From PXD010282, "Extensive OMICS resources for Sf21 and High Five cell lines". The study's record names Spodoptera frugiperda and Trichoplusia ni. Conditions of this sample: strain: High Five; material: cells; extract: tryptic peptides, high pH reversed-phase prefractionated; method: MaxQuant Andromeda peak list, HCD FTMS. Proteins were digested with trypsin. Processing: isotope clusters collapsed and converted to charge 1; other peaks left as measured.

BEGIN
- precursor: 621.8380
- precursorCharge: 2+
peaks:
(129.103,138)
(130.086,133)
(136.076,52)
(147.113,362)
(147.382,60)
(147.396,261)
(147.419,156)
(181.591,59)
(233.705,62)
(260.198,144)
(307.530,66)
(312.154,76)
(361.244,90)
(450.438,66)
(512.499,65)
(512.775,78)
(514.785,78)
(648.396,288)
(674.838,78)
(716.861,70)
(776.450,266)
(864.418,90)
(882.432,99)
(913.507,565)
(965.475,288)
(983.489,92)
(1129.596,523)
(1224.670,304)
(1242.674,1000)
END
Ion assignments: y1 at 147.113, y2 at 260.198, y3 at 361.244, y6 at 648.396, y7 at 776.450, y8 at 913.507, y10 at 1129.596, b8 at 882.432, b9 at 983.489, y1-H2O at 129.103, y1-NH3 at 130.086, y9-H2O(2+) at 512.775, b3-H2O at 312.154, b8-H2O at 864.418, b9-H2O at 965.475, prec at 1242.674
Possible sequences:
* LSEHQTSVTLK [0.99]
Mods: none
Calculated mass: 1241.6616 Da
Mass error: -0.1 ppm
Matched intensity: 75%
Protein: Maternal protein tudor-like isoform X1 (LOC113498000, A0A7E5VZE7)
Location: 1232-1242
Species: Trichoplusia ni
Order not fixed by the main ion series: S2-E3, T6-V8